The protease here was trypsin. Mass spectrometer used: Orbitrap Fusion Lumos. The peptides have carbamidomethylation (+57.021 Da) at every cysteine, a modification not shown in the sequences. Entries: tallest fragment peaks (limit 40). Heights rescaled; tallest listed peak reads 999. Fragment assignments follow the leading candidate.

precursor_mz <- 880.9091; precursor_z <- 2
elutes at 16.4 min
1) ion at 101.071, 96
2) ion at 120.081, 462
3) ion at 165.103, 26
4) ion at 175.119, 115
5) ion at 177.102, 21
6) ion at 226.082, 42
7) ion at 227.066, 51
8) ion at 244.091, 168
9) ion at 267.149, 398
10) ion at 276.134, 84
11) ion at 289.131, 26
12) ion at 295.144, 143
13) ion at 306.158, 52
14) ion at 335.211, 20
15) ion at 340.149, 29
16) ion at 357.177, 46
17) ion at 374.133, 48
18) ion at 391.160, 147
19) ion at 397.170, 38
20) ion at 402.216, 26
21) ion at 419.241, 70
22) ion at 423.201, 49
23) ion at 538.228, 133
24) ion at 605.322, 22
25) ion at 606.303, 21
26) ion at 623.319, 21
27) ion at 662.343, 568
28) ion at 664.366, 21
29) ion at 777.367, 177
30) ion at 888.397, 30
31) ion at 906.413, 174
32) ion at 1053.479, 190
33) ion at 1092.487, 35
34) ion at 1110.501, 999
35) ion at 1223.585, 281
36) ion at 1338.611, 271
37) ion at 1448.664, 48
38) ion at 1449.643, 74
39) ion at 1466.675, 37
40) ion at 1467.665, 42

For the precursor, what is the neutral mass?
1759.804 Da, which is the difference m/z − 1.00728 multiplied by 2.

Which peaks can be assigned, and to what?
101.07: imm. Q | 120.08: imm. F | 175.12: y_1 | 244.09: int QD | 267.15: a_2 | 276.13: int FQ | 289.13: y_2-17 | 295.14: b_2 | 306.16: y_2 | 357.18: int QDI | 391.16: int FQD | 402.22: y_3-17 | 419.24: y_3 | 423.20: b_3 | 538.23: b_4 | 605.32: y_4 | 662.34: y_5 | 777.37: y_6 | 888.40: y_7-18 | 906.41: y_7 | 1053.48: y_8 | 1092.49: y_9-18 | 1110.50: y_9 | 1223.59: y_10 | 1338.61: y_11 | 1448.66: y_12-18 | 1449.64: y_12-17 | 1466.68: y_12

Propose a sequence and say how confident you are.
* FFQDIGFEDGWLMR	high

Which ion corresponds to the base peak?
m/z 1110.501 = y_9; the last 9 residues (GFEDGWLMR), charge 1+.

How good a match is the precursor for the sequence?
We calculate m/z 880.9087, so the error is +0.5 ppm.

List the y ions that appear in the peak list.
y1, y2, y3, y4, y5, y6, y7, y8, y9, y10, y11 and y12.